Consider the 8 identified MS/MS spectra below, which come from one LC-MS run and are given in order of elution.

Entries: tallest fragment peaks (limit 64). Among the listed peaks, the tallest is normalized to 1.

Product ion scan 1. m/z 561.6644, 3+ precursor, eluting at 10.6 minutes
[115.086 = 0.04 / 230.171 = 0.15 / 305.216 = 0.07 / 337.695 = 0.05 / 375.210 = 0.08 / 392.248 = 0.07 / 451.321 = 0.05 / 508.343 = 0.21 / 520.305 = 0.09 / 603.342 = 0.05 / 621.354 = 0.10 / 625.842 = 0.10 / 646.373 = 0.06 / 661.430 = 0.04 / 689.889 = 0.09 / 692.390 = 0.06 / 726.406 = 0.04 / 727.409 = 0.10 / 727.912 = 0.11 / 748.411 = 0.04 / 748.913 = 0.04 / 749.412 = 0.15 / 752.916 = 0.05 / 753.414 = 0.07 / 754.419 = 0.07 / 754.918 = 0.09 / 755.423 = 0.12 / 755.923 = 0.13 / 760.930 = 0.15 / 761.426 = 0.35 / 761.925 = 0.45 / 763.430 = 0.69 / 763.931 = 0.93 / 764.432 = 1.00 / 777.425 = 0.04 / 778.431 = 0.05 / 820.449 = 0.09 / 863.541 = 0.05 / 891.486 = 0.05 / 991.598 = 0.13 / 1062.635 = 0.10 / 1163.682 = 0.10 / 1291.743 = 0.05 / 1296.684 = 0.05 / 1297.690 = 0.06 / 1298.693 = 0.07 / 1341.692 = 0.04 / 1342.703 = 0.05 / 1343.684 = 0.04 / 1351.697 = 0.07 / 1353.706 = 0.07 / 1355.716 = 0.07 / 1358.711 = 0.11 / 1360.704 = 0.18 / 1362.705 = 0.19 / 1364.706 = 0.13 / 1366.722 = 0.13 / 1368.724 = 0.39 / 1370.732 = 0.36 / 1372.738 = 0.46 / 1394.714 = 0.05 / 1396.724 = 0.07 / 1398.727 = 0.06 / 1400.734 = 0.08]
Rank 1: [+304.2071]-SGATAGAAGGR[+14.0157]GK[+304.2071] - 0.85 / something else - 0.15
Modifications: a TMTpro tag on the N-terminus, methylation on R11 and a TMTpro tag on K13
Measured neutral mass: 1681.971 Da
Peak assignments: 508.343 (y2+), 749.412 (b6+), 991.598 (y8+), 1163.682 (y10+), 1062.635 (y9+), 621.354 (b4+), 820.449 (b7+), 520.305 (b3+), 305.216 (cleaved tag), 392.248 (b1+), 646.373 (y12++), 692.390 (b5+), 891.486 (b8+), 863.541 (y6+), 1291.743 (y12+), 451.321 (y1+), 603.342 (b4-H2O+), 661.430 (y3-NH3+)

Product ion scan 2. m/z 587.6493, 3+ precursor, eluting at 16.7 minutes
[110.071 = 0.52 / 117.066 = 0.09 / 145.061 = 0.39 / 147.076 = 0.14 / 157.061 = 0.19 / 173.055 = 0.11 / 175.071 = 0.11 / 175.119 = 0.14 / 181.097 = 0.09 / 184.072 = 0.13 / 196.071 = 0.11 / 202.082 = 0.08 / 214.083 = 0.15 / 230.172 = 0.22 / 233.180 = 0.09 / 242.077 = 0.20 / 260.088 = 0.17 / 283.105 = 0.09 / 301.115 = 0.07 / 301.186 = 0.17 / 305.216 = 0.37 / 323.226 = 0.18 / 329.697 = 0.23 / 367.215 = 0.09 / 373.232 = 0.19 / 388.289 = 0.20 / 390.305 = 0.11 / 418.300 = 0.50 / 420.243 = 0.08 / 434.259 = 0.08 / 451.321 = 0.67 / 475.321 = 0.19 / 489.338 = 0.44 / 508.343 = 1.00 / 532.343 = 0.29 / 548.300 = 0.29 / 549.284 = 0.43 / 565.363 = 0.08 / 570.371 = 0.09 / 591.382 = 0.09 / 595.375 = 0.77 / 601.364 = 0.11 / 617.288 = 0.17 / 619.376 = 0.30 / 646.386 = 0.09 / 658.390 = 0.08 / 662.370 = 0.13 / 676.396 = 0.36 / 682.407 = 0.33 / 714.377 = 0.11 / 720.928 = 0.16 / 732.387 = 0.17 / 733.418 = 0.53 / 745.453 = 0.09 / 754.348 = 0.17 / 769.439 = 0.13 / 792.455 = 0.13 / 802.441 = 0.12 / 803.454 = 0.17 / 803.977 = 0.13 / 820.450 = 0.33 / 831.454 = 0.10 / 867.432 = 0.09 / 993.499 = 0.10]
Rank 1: [+304.2071]-LGGSGGSN[+0.9840]GSSSGK[+304.2071] - 0.85 / something else - 0.15
Modifications: a TMTpro tag on the N-terminus, deamidation on N8 and a TMTpro tag on K14
Measured neutral mass: 1759.926 Da
Peak assignments: 508.343 (y2+), 595.375 (y3+), 451.321 (y1+), 733.418 (b6+), 418.300 (b1+), 145.061 (internal GS), 305.216 (cleaved tag), 676.396 (b5+), 682.407 (y4+), 820.450 (b7+), 619.376 (b4+), 532.343 (b3+), 242.077 (internal GSN[+0.9840]-H2O), 157.061 (internal SS-H2O), 475.321 (b2+), 260.088 (internal GSN[+0.9840]), 147.076 (internal SS-CO), 184.072 (internal GGS-H2O), 769.439 (y5+), 792.455 (a7+), 802.441 (b7-H2O+), 175.071 (internal SS), 173.055 (internal N[+0.9840]G), 390.305 (a1+), 601.364 (b4-H2O+), 117.066 (internal GS-CO), 591.382 (a4+), 658.390 (b5-H2O+), 202.082 (internal GGS)

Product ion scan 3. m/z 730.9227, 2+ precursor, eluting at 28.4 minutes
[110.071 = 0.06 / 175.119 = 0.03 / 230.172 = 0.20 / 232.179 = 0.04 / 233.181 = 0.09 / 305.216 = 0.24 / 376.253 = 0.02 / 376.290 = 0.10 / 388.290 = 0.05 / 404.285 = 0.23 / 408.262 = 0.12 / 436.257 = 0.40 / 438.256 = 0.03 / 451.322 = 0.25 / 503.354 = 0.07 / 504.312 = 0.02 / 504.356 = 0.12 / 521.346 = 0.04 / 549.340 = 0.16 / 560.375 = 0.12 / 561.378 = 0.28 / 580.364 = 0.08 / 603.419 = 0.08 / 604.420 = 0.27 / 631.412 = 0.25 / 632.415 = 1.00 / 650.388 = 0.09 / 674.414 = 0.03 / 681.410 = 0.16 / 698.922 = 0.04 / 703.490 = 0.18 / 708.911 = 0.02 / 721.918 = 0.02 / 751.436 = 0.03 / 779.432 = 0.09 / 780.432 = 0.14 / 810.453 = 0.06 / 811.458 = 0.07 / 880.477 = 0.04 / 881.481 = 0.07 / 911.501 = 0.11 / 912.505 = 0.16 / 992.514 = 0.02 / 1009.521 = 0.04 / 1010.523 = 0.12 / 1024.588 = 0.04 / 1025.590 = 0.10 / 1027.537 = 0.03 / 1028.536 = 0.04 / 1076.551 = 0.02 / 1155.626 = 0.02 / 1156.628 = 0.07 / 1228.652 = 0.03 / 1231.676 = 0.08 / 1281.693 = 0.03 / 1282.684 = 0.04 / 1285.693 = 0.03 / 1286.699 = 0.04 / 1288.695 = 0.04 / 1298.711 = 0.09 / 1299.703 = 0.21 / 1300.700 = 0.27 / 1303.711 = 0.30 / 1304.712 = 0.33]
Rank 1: [+304.2071]-MITETEK[+304.2071] picked at isotope +1 - 0.99
Modifications: a TMTpro tag on the N-terminus and a TMTpro tag on K7
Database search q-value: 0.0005
Measured neutral mass: 1459.831 Da (M+1 peak)
Peak assignments: 436.257 (b1+), 451.322 (y1+), 305.216 (cleaved tag), 681.410 (y3+), 912.505 (y5+ 13C), 549.340 (b2+), 780.432 (b4+ 13C), 408.262 (a1+), 1010.523 (b6+ 13C), 911.501 (y5+), 1025.590 (y6+ 13C), 779.432 (b4+), 650.388 (b3+), 580.364 (y2+), 881.481 (b5+ 13C), 811.458 (y4+ 13C), 810.453 (y4+), 1009.521 (b6+), 1024.588 (y6+), 521.346 (a2+), 880.477 (b5+), 751.436 (a4+)

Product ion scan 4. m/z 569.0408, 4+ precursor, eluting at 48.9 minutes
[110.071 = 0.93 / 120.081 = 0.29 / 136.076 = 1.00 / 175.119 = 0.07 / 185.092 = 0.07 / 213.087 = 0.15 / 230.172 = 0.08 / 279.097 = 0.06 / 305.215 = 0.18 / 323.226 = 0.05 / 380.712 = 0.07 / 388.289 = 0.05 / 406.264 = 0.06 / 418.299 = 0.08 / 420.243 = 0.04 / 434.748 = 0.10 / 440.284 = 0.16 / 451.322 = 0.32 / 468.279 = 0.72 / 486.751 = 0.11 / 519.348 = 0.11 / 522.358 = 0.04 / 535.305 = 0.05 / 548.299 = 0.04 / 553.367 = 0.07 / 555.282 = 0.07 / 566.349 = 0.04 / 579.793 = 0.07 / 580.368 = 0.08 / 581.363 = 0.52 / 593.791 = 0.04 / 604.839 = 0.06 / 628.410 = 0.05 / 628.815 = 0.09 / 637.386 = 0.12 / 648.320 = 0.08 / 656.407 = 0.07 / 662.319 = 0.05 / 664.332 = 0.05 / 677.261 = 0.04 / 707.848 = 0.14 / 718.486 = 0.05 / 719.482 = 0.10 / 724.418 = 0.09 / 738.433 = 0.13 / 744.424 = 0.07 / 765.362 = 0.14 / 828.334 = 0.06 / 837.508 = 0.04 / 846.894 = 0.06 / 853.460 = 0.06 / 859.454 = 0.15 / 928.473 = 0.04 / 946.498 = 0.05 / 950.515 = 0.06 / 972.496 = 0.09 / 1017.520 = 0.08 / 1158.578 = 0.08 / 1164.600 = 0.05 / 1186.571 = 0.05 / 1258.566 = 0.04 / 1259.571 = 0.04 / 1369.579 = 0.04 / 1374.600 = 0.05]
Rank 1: [+304.2071]-YIYDSAFHPDTGEK[+304.2071] plus a sodium ion in place of a proton (+21.982 Da), site not determined - 0.90
Measured neutral mass: 2272.134 Da
Peak assignments: 136.076 (imm Y), 110.071 (imm H), 468.279 (b1+), 581.363 (b2+), 451.322 (y1+), 120.081 (imm F), 305.215 (cleaved tag), 440.284 (a1+), 859.454 (b4+), 765.362 (y11++), 707.848 (y10++), 738.433 (y4+), 637.386 (y3+), 486.751 (y6++), 628.815 (y8++), 972.496 (y6+), 1017.520 (b6+), 580.368 (y2+), 744.424 (b3+), 555.282 (y7++), 553.367 (a2+), 279.097 (internal YD), 846.894 (y12++), 664.332 (y9++), 1164.600 (b7+), 928.473 (b5-H2O+)

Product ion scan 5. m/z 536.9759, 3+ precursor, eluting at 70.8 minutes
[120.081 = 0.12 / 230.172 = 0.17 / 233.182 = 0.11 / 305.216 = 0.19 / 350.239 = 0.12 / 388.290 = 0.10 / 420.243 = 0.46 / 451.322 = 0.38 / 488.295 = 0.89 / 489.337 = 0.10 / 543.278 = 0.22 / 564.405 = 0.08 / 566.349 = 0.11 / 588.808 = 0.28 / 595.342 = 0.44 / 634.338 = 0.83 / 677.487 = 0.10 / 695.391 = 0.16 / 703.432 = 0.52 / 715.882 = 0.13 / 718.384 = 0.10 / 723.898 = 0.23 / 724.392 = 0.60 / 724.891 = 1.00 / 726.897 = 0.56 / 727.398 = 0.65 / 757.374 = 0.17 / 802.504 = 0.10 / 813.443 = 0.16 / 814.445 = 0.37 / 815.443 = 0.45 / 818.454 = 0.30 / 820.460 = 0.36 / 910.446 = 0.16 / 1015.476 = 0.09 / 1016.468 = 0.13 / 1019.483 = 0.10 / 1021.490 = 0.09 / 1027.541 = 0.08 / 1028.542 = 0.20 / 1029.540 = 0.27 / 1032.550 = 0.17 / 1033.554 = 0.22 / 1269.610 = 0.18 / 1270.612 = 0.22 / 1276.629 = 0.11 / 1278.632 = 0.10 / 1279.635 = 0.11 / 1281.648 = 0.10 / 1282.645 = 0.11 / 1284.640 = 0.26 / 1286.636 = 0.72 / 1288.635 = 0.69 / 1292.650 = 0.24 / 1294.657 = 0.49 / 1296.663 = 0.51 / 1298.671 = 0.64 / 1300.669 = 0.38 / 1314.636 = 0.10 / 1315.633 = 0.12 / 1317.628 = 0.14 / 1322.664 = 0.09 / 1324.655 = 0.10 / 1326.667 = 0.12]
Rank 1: [+304.2071]-DVDFELIK[+304.2071] plus a sodium ion in place of a proton (+21.982 Da), site not determined - 0.90
Measured neutral mass: 1607.906 Da
Peak assignments: 488.295 (y5++), 634.338 (b3+), 420.243 (b1+), 595.342 (y7++), 451.322 (y1+), 305.216 (cleaved tag), 120.081 (imm F), 677.487 (y3+), 564.405 (y2+)

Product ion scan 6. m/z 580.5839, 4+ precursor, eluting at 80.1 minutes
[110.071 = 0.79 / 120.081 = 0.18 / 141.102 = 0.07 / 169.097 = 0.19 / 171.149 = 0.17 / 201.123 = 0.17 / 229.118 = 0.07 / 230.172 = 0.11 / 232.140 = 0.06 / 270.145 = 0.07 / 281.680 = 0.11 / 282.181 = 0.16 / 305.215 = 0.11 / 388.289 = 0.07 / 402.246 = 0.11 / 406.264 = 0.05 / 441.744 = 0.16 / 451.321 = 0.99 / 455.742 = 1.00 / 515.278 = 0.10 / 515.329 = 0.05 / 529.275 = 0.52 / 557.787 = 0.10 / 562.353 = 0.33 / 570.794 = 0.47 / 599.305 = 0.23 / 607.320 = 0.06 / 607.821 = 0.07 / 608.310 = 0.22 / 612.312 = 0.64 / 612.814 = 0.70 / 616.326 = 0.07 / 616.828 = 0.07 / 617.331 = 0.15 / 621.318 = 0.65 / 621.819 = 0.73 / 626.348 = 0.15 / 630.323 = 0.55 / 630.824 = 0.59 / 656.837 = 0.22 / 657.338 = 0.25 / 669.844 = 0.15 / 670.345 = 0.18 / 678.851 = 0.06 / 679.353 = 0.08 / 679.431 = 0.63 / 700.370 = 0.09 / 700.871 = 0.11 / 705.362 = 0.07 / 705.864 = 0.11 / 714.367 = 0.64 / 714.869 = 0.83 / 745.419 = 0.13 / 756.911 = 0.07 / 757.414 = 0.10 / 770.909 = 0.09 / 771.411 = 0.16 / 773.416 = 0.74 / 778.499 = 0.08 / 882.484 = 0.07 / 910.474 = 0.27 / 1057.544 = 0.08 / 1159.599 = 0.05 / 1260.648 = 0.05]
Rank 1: [+304.2071]-TYGFHFTTPALVVEK[+304.2071] picked at isotope +1 - 0.99
Modifications: a TMTpro tag on the N-terminus and a TMTpro tag on K15
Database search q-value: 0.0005
Measured neutral mass: 2318.306 Da (M+1 peak)
Peak assignments: 455.742 (b5++), 451.321 (y1+), 714.869 (b10++ 13C), 110.071 (imm H), 773.416 (b4+), 621.819 (b8-H2O++ 13C), 621.318 (b8-H2O++), 714.367 (b10++), 679.431 (y3+), 630.824 (b8++ 13C), 630.323 (b8++), 529.275 (b6++), 570.794 (b7-H2O++), 562.353 (y2-H2O+), 910.474 (b5+), 169.097 (internal PA), 120.081 (imm F), 670.345 (b9-H2O++ 13C), 201.123 (internal VE-CO), 771.411 (b11++ 13C), 282.181 (internal PAL), 626.348 (b3+), 669.844 (b9-H2O++), 745.419 (a4+), 305.215 (cleaved tag), 705.864 (b10-H2O++ 13C), 281.680 (y2-H2O++), 770.909 (b11++), 778.499 (y4+), 679.353 (b9++ 13C), 1057.544 (b6+), 705.362 (b10-H2O++), 229.118 (internal VE), 141.102 (internal PA-CO), 270.145 (internal TPA), 882.484 (a5+), 678.851 (b9++), 406.264 (b1+)

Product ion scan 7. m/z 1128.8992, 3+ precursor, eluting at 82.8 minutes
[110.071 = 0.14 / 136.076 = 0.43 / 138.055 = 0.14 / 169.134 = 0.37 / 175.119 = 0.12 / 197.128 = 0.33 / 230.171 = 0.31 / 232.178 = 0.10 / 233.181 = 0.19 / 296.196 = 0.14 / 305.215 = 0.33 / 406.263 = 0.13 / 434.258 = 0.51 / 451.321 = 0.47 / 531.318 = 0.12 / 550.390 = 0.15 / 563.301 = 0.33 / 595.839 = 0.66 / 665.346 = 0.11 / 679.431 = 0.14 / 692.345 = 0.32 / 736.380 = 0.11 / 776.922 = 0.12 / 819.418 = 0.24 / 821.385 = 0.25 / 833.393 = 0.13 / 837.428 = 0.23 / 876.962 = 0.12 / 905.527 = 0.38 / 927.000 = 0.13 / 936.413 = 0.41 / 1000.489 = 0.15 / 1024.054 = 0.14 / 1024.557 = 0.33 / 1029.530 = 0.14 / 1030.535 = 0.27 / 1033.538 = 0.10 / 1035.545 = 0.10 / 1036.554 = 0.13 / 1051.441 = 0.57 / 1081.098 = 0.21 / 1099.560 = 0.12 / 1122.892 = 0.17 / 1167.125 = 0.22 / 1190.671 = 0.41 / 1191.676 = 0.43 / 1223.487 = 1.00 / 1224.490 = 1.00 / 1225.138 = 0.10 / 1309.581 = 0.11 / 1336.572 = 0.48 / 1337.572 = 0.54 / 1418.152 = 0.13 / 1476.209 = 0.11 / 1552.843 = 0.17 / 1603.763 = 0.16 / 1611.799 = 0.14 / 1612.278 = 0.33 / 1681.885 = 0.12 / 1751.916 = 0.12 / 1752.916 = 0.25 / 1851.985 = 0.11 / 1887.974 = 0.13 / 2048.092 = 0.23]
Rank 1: [+304.2071]-EEEEDDGDLPVVAEFVDERPEEVK[+304.2071] picked at isotope +2 - 0.99
Modifications: a TMTpro tag on the N-terminus and a TMTpro tag on K24
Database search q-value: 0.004
Measured neutral mass: 3383.676 Da (M+2 peak)
Peak assignments: 1224.490 (b8+ 13C), 1223.487 (b8+), 595.839 (y7++), 1051.441 (b6+), 1337.572 (b9+ 13C), 434.258 (b1+), 1336.572 (b9+), 451.321 (y1+), 1191.676 (y7+ 13C), 1190.671 (y7+), 936.413 (b5+), 905.527 (y5+), 169.134 (internal PV-CO), 305.215 (cleaved tag), 1024.557 (y15++ 13C), 197.128 (internal PV), 563.301 (b2+), 692.345 (b3+), 1752.916 (y12+ 13C), 821.385 (b4+), 550.390 (y2+), 1024.054 (y15++), 296.196 (internal PVV), 679.431 (y3+), 406.263 (a1+), 1751.916 (y12+), 531.318 (y6++)

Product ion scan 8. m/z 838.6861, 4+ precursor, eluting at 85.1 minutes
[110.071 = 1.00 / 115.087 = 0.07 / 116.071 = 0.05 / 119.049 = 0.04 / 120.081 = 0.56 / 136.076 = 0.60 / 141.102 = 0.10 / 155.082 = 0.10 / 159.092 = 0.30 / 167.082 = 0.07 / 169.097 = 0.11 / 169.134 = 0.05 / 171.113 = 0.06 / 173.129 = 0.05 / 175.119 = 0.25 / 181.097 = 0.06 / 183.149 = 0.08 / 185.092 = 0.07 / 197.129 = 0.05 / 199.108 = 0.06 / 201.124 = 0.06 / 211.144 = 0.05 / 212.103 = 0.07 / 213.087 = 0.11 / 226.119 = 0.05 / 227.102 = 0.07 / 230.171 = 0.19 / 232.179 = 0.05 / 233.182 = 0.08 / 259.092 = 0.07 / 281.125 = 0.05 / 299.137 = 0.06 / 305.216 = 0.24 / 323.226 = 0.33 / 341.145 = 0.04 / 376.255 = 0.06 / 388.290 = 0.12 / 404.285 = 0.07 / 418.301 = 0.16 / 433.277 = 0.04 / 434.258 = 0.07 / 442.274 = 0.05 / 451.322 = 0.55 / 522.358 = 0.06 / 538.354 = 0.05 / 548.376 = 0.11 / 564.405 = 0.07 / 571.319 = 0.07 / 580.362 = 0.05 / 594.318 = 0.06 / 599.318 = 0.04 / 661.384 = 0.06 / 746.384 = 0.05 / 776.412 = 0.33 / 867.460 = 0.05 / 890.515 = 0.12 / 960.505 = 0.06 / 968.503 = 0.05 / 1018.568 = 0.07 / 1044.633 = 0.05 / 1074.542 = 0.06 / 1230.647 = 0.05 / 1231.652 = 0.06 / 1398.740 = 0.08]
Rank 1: [+304.2071]-ENLDPSNLMPPPNQTPAPDQPFALSTVR picked at isotope +1 - 0.90
Modifications: a TMTpro tag on the N-terminus
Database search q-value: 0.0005
Measured neutral mass: 3350.715 Da (M+1 peak)
Peak assignments: 120.081 (imm F), 776.412 (b4+), 175.119 (y1+), 305.216 (cleaved tag), 890.515 (y8+), 1398.740 (y13+), 434.258 (b1+), 1018.568 (y9+), 299.137 (internal PSN), 661.384 (b3+), 1074.542 (b7+), 1231.652 (y11+ 13C), 960.505 (b6+), 1230.647 (y11+), 968.503 (y18++), 281.125 (internal PSN-H2O), 341.145 (internal PDQ)

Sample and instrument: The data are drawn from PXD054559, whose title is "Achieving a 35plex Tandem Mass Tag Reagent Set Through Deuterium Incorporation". Origin (species): Homo sapiens. Experimental condition: material: cells. The digesting enzyme was trypsin. Fragmentation = HCD.